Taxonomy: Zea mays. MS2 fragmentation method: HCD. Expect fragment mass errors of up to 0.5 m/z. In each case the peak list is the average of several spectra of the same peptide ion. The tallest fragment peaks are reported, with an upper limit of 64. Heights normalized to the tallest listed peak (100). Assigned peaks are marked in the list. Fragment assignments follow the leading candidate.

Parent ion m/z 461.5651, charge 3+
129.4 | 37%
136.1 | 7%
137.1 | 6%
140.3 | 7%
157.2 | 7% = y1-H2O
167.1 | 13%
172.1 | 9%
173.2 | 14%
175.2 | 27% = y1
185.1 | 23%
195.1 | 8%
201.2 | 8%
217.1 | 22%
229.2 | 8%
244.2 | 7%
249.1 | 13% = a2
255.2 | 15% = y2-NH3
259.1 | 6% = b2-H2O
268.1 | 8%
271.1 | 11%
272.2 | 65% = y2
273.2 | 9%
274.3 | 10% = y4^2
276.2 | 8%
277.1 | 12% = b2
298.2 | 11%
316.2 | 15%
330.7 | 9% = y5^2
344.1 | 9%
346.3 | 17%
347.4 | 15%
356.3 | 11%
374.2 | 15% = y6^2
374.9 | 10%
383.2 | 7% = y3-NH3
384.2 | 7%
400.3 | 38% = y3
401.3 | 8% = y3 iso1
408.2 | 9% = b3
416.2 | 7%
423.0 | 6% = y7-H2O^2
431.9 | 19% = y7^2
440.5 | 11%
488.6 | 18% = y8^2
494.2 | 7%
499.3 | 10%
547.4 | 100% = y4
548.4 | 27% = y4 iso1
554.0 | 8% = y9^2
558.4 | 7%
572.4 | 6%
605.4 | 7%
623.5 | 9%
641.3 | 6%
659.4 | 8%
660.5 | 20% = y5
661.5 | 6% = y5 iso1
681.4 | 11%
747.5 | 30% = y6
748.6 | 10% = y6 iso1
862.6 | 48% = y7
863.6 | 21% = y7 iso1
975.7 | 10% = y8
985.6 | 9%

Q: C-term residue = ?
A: Arginine [R].

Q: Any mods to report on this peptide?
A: Yes, the peptide carries oxidation on M1.

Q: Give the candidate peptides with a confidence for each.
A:
1. M(+15.99)EMIDSLFKPR	0.98

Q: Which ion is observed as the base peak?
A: The ion at m/z 547.4 is y4, corresponding to the last 4 residues (FKPR), charge 1+.

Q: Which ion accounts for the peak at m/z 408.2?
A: m/z 408.2 is identified as b3, representing the first 3 residues (MEM), charge 1+.

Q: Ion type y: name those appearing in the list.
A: y1, y2, y3, y4, y5, y6, y7, y8 and y9.

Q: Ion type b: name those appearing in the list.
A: b2 and b3.